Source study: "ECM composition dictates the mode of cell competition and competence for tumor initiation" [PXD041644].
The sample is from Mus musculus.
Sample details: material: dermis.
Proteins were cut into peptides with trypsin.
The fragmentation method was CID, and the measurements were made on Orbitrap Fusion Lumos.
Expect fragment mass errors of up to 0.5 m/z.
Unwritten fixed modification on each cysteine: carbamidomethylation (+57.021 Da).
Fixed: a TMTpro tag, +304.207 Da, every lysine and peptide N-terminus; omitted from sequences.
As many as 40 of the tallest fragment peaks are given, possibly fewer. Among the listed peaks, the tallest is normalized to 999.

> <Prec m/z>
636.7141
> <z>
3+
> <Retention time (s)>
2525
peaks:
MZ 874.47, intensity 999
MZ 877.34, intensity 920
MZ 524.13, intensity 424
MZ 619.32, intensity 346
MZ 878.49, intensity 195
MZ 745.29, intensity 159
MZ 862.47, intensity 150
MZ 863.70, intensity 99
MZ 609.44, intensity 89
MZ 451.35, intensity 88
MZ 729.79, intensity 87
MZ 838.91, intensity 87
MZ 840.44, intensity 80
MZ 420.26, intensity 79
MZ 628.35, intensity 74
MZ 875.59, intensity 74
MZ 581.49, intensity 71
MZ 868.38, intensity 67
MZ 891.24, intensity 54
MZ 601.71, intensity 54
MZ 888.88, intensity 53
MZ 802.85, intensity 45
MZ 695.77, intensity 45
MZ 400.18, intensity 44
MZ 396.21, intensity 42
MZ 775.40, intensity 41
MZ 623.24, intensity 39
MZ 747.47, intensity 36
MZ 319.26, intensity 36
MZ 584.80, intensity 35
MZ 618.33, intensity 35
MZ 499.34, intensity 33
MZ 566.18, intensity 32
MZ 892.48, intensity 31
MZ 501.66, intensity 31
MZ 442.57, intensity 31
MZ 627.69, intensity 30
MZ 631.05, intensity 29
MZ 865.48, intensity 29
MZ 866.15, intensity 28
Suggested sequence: DVVEDYKK [99%]
Theoretical neutral mass: 1907.1186 Da | Precursor error: +1.0 ppm | Explained intensity: 23% | Backbone bonds with an ion: 5 of 7 | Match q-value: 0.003 | Stretches of unproven order: Y6-K7
Explained peaks: y1 451.35, y3 2+ 524.13, y4 2+ 581.49, y7 2+ 745.29, b1 420.26, b3 618.33, b4 747.47, b5 862.47, b7 2+ 729.79